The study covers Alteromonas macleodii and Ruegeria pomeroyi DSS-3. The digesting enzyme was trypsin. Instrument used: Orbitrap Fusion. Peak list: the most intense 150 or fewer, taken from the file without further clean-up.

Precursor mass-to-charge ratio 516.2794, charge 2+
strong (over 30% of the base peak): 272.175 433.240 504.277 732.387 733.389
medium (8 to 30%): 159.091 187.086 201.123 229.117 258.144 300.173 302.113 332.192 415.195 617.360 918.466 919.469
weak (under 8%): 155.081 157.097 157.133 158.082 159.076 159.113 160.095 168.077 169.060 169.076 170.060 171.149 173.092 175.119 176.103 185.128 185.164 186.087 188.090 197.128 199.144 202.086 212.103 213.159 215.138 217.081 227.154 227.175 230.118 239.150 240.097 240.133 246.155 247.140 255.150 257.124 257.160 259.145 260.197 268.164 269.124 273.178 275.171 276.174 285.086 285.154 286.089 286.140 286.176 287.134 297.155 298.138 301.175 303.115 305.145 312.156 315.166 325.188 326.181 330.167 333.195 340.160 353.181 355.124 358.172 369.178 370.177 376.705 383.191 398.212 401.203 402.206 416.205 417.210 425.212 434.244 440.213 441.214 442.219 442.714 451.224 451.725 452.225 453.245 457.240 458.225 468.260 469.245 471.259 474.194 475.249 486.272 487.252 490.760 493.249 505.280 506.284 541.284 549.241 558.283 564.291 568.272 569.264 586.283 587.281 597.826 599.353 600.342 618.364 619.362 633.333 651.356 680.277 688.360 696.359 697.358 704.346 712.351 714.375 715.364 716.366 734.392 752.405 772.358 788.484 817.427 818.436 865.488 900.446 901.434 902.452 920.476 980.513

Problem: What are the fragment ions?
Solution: y7 (732.387) | a2 (272.175) | y5 (504.277) | y4 (433.240) | y7+i (733.389) | y8 (918.466) | y3 (332.192) | y6 (617.360) | imm. W (159.091) | b2 (300.173) | b3 (415.195) | internal-WD (302.113) | y8+i (919.469) | internal-DI (229.117) | internal-DI-28 (201.123) | y2-17 (258.144) | a2+i (273.178) | y6+i (618.364) | y7-17 (715.364) | y5+i (505.280) | internal-GQ (186.087) | y8-17^2 (451.224) | y2 (275.171) | internal-TGQ (287.134) | y4+i (434.244) | y7-18 (714.375) | internal-DIAT (401.203) | y2-18 (257.160) | internal-AT (173.092) | y3-17 (315.166) | y7+2i (734.392) | internal-ATGQ (358.172) | internal-IA-28 (157.133) | b2+i (301.175) | internal-IA (185.128) | y3+i (333.195) | y5-17 (487.252) | y8-17^2+i (451.725) | y7-17+i (716.366) | y8+2i (920.476) | internal-TG (159.076) | internal-WD+i (303.115) | y8-17 (901.434) | imm. W+i (160.095) | y6-18 (599.353) | y2-17+i (259.145) | internal-IAT (286.176) | internal-AT-18 (155.081) | internal-IAT-18 (268.164) | y6+2i (619.362) | y8-17^2+2i (452.225) | y5+2i (506.284) | internal-DIAT+i (402.206) | internal-TGQ-18 (269.124) | y2+i (276.174) | internal-DI+i (230.118)

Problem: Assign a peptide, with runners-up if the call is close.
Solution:
  LWDIATGQK (confident)

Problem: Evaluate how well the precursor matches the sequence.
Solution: That is an error of -0.5 ppm, since the calculated m/z is 516.2796.

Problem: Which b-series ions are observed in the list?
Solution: b2 and b3.

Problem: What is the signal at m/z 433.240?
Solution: m/z 433.240 is identified as y4, representing the last 4 residues (TGQK), charge 1+.

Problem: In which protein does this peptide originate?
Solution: Phosphoribosylaminoimidazole-succinocarboxamide synthase (purC, Q5LS81, Ruegeria pomeroyi), residues 204 to 212.